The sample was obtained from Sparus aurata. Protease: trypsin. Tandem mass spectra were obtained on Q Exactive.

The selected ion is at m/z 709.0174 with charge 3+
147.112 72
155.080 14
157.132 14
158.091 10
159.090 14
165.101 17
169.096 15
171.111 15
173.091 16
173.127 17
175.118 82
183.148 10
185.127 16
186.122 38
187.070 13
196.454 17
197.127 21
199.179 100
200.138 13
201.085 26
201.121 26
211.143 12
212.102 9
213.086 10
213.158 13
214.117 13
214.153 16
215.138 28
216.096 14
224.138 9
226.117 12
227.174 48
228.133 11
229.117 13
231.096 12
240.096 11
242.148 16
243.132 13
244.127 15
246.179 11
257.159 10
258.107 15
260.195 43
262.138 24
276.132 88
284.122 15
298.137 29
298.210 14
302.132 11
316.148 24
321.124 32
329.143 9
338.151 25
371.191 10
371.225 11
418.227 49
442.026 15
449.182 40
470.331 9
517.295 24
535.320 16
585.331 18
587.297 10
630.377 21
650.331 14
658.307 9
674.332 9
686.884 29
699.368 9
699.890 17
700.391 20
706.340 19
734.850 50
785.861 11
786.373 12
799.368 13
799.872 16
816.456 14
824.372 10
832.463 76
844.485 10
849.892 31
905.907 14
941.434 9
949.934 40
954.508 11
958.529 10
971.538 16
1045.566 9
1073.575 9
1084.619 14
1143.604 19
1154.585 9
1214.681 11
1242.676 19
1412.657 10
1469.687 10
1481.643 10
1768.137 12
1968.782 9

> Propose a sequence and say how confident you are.
ILAETEGPC[Carbamidomethyl]SNHWLVGVDK - 99%

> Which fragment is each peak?
147.112 = y1+, 159.090 = imm(W), 199.179 = a2+, 227.174 = b2+, 244.127 = y2-H2O+, 262.138 = y2+, 284.122 = internal-EGP, 298.210 = b3+, 302.132 = internal-AET, 371.191 = internal-VGVD, 418.227 = y4+, 517.295 = y5+, 630.377 = y6+, 706.340 = y12++, 734.850 = y13++, 799.368 = y14++, 799.872 = y14++ isotope, 816.456 = y7+, 849.892 = y15++, 905.907 = y16-NH3++, 949.934 = y17++, 1154.585 = y10+

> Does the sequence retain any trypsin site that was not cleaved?
Zero.

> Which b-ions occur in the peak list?
b2 and b3.

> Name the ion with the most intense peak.
It is a2+ at m/z 199.179: the first 2 residues (IL), charge 1+, minus CO.